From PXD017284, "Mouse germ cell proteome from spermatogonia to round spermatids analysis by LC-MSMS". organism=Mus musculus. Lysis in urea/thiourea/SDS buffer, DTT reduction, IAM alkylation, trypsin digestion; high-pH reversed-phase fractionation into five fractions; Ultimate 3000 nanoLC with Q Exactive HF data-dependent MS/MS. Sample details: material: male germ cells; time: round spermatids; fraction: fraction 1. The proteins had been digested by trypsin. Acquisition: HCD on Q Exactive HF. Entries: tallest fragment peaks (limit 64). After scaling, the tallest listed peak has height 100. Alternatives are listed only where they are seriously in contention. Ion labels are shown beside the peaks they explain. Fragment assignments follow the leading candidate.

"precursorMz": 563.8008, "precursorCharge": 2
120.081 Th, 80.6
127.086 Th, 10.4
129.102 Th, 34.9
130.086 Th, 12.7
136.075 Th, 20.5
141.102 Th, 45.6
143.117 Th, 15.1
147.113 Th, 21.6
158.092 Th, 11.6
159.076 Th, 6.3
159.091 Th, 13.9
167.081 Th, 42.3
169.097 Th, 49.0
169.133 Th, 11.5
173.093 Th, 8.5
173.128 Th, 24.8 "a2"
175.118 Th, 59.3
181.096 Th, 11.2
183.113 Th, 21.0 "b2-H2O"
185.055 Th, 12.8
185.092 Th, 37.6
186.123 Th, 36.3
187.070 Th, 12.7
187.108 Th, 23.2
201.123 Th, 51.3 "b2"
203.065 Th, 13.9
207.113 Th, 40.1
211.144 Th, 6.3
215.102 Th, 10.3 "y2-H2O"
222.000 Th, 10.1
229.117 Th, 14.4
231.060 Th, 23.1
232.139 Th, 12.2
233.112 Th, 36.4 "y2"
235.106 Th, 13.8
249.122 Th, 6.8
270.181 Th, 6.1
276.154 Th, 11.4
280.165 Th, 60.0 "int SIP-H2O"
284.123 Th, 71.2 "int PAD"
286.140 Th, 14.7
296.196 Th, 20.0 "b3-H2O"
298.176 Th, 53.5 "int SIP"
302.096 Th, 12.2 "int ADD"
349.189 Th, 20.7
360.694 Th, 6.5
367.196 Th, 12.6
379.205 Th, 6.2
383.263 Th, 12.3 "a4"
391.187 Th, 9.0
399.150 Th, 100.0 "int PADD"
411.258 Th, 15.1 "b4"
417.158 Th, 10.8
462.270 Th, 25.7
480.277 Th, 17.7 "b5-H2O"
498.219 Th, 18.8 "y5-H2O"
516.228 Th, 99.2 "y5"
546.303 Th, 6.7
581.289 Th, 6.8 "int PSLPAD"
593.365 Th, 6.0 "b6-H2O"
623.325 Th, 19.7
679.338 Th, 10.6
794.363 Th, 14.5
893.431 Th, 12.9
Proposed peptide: ISIPSLPADDV [high]
PTMs: none
Error: -4.2 ppm
Explained intensity: 41%
Bonds covered: 4 of 10
Organism: Mus musculus
Measured neutral mass: 1125.587 Da
Order taken from the database: I1-S2, I3-P4, S5-L6, P7-D9, D10-V11